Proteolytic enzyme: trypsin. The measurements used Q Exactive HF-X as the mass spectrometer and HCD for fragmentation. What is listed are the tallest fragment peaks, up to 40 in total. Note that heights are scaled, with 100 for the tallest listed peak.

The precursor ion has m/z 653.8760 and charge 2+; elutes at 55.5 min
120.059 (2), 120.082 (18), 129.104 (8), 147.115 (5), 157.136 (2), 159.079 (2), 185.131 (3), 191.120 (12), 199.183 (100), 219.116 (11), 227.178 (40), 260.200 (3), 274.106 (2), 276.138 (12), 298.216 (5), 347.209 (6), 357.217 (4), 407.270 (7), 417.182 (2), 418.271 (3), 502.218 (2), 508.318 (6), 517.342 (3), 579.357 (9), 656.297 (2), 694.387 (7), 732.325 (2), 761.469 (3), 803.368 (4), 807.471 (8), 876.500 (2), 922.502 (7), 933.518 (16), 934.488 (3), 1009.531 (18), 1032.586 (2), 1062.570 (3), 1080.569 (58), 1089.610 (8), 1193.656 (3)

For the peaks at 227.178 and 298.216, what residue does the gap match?
gap=71.038; residue=alanine (A); residue mass=71.037

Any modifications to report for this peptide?
No.

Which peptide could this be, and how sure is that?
{"LIASDLDATFLK": "very high, 99%"}

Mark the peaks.
* 147.115 = y1 +K
* 260.200 = y2 +L
* 407.270 = y3 +F
* 508.318 = y4 +T
* 579.357 = y5 +A
* 694.387 = y6 +D
* 807.471 = y7 +L
* 922.502 = y8 +D
* 1009.531 = y9 +S
* 1080.569 = y10 +A
* 1193.656 = y11 +I
* 227.178 = b2 +LI
* 298.216 = b3 +A
* 129.104 = y1-H2O
* 199.183 = a2
* 157.136 = internal IA-CO
* 159.079 = internal AS
* 185.131 = internal IA
* 274.106 = internal ASD
* 120.082 = imm F
Probable co-eluting peptide: FAGVGDMIVATVK, charge 2, m/z 654.36; its peaks: b2 219.116, b3 276.138, y4 418.271, y5 517.342, y7 761.469, y8 876.500, y9 933.518, y10 1032.586, y11 1089.610